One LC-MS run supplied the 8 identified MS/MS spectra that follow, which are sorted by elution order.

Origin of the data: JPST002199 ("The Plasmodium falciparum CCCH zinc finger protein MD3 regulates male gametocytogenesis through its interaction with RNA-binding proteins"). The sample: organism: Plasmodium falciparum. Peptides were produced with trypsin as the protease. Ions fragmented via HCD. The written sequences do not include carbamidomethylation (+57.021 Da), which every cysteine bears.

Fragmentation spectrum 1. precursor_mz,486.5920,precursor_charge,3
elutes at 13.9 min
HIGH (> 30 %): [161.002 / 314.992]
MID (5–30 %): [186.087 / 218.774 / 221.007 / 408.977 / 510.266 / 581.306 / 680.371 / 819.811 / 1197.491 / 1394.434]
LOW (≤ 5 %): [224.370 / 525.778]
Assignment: ANVHNKNVAATYR
Match confidence: 0.90
Alternative assignments: nothing close
Theoretical neutral mass: 1456.7535 Da; Precursor error: +0.5 ppm; Share of listed intensity explained: 13%; Backbone bonds with an ion: 4 of 12; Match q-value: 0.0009; Stretches of unproven order: A1-N2, V3-N7, A10-R13
Fragment matches:
- 186.087: b2
- 510.266: y4
- 581.306: y5
- 680.371: y6

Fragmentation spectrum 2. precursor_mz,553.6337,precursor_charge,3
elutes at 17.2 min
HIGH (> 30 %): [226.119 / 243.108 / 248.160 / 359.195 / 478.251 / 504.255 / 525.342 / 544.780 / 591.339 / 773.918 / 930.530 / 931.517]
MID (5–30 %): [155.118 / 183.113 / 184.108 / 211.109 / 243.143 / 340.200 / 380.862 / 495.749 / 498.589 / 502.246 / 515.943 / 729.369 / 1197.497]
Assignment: INKNQMPNKITETK
Match confidence: 0.90
Alternative assignments: nothing close
Theoretical neutral mass: 1657.8821 Da; Precursor error: -1.7 ppm; Share of listed intensity explained: 47%; Backbone bonds with an ion: 5 of 13; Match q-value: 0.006; Stretches of unproven order: N2-M6, P7-K9, T11-E12, T13-K14
Fragment matches:
- 211.109: b2-NH3
- 248.160: y2
- 340.200: internal-PNK
- 359.195: y3-H2O
- 478.251: y4
- 502.246: internal-KNQM
- 515.943: y13³⁺
- 591.339: y5
- 729.369: b6
- 930.530: y8

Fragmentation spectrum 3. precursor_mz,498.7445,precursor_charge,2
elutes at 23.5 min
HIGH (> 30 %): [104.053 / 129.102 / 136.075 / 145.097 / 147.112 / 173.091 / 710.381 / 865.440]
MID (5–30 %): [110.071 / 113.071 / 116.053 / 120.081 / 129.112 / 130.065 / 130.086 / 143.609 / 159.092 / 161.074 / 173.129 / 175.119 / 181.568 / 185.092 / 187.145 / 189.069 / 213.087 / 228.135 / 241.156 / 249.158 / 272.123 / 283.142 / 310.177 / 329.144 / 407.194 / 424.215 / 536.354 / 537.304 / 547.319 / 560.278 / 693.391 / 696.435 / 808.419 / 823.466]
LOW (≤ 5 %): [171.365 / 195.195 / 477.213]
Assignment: MGDGVINYK
Match confidence: 0.99
Alternative assignments: nothing close
Theoretical neutral mass: 995.4746 Da; Precursor error: -0.2 ppm; Share of listed intensity explained: 56%; Backbone bonds with an ion: 7 of 8; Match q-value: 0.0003; Stretches of unproven order: G4-V5
Fragment matches:
- 104.053: M immonium
- 129.102: y1-H2O
- 130.086: y1-NH3
- 136.075: Y immonium
- 147.112: y1
- 161.074: a2
- 189.069: b2
- 228.135: internal-IN
- 272.123: internal-DGV
- 310.177: y2
- 329.144: internal-GDGV
- 407.194: y3-NH3
- 424.215: y3
- 537.304: y4
- 693.391: y6
- 808.419: y7
- 865.440: y8

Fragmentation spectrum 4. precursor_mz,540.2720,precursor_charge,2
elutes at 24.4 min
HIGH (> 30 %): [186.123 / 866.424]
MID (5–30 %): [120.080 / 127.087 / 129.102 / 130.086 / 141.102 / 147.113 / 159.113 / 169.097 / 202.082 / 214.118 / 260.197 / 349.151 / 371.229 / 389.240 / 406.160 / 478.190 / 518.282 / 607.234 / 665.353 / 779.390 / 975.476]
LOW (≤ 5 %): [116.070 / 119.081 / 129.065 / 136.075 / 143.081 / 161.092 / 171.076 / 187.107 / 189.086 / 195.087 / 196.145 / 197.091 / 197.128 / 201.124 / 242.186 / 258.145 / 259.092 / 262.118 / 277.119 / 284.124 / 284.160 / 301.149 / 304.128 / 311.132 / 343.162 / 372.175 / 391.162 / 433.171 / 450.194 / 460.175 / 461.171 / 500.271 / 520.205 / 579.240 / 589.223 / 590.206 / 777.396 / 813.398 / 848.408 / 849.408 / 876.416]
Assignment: NVSNFEEIK
Match confidence: 0.99
Alternative assignments: nothing close
Theoretical neutral mass: 1078.5295 Da; Precursor error: -0.0 ppm; Share of listed intensity explained: 75%; Backbone bonds with an ion: 7 of 8; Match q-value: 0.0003; Stretches of unproven order: N1-V2
Fragment matches:
- 120.080: F immonium
- 129.102: y1-H2O
- 130.086: y1-NH3
- 147.113: y1
- 159.113: internal-VS-CO
- 169.097: internal-VS-H2O
- 186.123: a2
- 187.107: internal-VS
- 197.091: b2-NH3
- 202.082: internal-SN
- 214.118: b2
- 242.186: y2-H2O
- 259.092: internal-EE
- 260.197: y2
- 262.118: internal-NF
- 277.119: internal-FE
- 284.124: b3-NH3
- 301.149: b3
- 349.151: internal-SNF
- 371.229: y3-H2O
- 372.175: internal-EEI
- 389.240: y3
- 391.162: internal-NFE
- 406.160: internal-FEE
- 478.190: internal-SNFE
- 500.271: y4-H2O
- 518.282: y4
- 520.205: internal-NFEE
- 665.353: y5
- 779.390: y6
- 848.408: y7-H2O
- 866.424: y7

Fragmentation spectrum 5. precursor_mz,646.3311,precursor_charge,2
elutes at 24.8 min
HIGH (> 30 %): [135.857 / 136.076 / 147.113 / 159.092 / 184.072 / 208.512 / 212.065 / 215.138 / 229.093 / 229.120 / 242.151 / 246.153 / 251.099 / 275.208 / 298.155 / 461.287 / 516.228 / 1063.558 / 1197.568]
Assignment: NNNFNNIWKK
Match confidence: 0.90
Alternative assignments: nothing close
Theoretical neutral mass: 1290.6469 Da; Precursor error: +0.6 ppm; Share of listed intensity explained: 44%; Backbone bonds with an ion: 4 of 9; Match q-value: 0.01; Stretches of unproven order: N3-I7
Fragment matches:
- 147.113: y1
- 159.092: W immonium
- 212.065: b2-NH3
- 229.093: b2
- 275.208: y2
- 461.287: y3

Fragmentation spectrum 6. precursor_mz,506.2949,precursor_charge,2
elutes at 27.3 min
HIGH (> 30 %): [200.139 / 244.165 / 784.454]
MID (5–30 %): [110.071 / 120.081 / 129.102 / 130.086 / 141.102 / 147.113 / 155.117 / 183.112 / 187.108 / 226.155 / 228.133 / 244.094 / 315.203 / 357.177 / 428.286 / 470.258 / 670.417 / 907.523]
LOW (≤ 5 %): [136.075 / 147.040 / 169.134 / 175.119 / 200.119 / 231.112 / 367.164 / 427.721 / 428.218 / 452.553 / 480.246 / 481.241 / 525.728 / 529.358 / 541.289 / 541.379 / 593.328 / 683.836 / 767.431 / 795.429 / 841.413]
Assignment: NINEIIAPK
Match confidence: 0.99
Alternative assignments: nothing close
Theoretical neutral mass: 1010.5760 Da; Precursor error: -0.8 ppm; Share of listed intensity explained: 70%; Backbone bonds with an ion: 6 of 8; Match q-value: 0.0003; Stretches of unproven order: N1-I2, E4-I5
Fragment matches:
- 129.102: y1-H2O
- 130.086: y1-NH3
- 147.113: y1
- 200.139: a2
- 226.155: y2-H2O
- 228.133: b2
- 244.094: internal-NE
- 244.165: y2
- 315.203: y3
- 357.177: internal-INE
- 428.286: y4
- 470.258: internal-INEI
- 670.417: y6
- 767.431: y7-NH3
- 784.454: y7

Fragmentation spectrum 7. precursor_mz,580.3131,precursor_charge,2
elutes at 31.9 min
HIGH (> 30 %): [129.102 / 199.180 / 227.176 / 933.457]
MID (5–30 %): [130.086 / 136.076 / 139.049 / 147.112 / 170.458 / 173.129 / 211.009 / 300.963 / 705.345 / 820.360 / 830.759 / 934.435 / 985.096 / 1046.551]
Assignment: LILDSLENDK
Match confidence: 0.99
Alternative assignments: nothing close
Theoretical neutral mass: 1158.6132 Da; Precursor error: -1.4 ppm; Share of listed intensity explained: 69%; Backbone bonds with an ion: 5 of 9; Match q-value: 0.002; Stretches of unproven order: S5-D9
Fragment matches:
- 129.102: y1-H2O
- 130.086: y1-NH3
- 147.112: y1
- 199.180: a2
- 227.176: b2
- 705.345: y6
- 820.360: y7
- 933.457: y8
- 1046.551: y9

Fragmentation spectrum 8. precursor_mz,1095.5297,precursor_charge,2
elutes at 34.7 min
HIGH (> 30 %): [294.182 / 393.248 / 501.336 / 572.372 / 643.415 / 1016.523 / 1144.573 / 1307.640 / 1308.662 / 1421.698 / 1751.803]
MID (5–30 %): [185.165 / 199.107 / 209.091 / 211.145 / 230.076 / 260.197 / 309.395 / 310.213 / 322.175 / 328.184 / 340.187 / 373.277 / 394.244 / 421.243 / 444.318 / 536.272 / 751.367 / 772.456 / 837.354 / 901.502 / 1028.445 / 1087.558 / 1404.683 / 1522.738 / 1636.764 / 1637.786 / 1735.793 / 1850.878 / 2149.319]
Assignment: EPIVDNTNYGADEEAAGALLK
Match confidence: 0.99
Alternative assignments: nothing close
Theoretical neutral mass: 2189.0488 Da; Precursor error: -1.8 ppm; Share of listed intensity explained: 75%; Backbone bonds with an ion: 17 of 20; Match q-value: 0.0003; Stretches of unproven order: E1-I3, L20-K21
Fragment matches:
- 199.107: a2
- 209.091: b2-H2O
- 211.145: internal-PI
- 230.076: internal-DN
- 260.197: y2
- 310.213: internal-PIV
- 322.175: b3-H2O
- 328.184: internal-IVD
- 340.187: b3
- 373.277: y3
- 421.243: b4-H2O
- 444.318: y4
- 501.336: y5
- 536.272: b5-H2O
- 572.372: y6
- 643.415: y7
- 751.367: b7-H2O
- 772.456: y8
- 901.502: y9
- 1016.523: y10
- 1087.558: y11
- 1144.573: y12
- 1307.640: y13
- 1404.683: y14-NH3
- 1421.698: y14
- 1522.738: y15
- 1636.764: y16
- 1751.803: y17
- 1850.878: y18